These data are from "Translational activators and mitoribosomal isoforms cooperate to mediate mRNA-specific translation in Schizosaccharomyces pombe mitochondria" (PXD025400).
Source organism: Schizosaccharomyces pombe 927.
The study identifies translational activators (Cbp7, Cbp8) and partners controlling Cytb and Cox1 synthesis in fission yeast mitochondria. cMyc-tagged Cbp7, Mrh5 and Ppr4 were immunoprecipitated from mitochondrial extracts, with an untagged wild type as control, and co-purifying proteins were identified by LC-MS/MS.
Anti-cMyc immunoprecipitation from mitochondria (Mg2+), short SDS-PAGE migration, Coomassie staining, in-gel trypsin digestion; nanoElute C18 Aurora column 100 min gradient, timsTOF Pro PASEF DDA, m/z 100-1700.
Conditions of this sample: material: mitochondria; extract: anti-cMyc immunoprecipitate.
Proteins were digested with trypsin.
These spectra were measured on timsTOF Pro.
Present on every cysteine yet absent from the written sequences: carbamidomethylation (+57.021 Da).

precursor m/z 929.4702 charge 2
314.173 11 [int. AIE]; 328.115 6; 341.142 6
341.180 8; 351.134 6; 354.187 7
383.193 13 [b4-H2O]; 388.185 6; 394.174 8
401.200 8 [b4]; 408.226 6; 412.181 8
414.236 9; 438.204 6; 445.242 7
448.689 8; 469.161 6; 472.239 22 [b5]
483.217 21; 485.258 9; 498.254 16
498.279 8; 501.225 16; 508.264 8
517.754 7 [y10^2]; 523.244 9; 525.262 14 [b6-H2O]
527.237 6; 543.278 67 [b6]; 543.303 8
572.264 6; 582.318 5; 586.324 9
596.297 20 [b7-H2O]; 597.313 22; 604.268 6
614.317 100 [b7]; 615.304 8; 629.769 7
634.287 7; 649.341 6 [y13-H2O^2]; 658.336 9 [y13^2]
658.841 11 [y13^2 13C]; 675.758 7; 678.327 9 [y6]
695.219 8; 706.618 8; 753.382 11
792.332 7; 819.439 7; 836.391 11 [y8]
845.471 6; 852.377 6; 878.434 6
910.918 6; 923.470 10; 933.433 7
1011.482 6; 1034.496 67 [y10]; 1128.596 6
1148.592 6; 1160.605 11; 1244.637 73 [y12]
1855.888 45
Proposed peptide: SAIEAAAPIPTSADTVESK (prob. 0.90)
Chemical formula: C79H132N20O31 | Calculated monoisotopic mass: 1856.9367 Da | Intensity explained: 51% | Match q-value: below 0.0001 | From protein: Meiotically up-regulated protein C8C9.04 (SPAC8C9.04, O14273) | Residues: 537-555 | Neutral mass: 1856.926 Da